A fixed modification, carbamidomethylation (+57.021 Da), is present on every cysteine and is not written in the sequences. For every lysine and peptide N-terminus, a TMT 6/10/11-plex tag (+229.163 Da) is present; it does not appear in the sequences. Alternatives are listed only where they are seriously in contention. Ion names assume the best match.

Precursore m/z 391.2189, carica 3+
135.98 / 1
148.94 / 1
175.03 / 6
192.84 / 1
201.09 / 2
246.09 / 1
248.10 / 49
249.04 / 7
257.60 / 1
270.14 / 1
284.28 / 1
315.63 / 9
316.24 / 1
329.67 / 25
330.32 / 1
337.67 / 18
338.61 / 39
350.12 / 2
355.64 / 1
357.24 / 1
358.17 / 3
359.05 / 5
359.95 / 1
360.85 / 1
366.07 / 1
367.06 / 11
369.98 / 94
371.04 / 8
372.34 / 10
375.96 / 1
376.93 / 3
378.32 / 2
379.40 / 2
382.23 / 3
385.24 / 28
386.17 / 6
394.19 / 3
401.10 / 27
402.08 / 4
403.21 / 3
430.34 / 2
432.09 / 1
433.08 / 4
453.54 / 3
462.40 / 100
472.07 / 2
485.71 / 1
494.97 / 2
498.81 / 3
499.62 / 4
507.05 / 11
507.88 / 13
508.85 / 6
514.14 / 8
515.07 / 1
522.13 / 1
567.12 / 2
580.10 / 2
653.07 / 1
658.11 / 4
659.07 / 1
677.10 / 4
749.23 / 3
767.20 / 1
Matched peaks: y1 at 175.03, y3 at 401.10, y3^2 at 201.09, y4 at 514.14, b1 at 367.06, b2^2 at 248.10, b3 at 658.11, b3^2 at 329.67, parent-H2O^3 at 385.24, y3 isotope at 402.08, y4 isotope at 515.07, b3 isotope at 659.07
Rank 1: HQYLPER - 95%
Formula: C50[13C]4H83N14[15N]O14
Error: +0.0 ppm
Explained intensity: 29%
Source protein: 480-kDa ankyrinG (Ank3, W6PPR4)
Residues: 3245-3251
Measured neutral mass: 1170.635 Da

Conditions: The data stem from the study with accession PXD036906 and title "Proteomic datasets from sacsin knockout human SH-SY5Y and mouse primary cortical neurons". Taxon: Mus musculus. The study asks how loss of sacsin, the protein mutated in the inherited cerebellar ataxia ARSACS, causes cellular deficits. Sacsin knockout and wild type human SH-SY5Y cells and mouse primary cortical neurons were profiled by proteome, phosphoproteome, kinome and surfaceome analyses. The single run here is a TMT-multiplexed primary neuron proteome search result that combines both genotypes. Enzymatic digestion was performed using trypsin. The experiment used CID for fragmentation. Expect fragment mass errors of up to 0.5 m/z.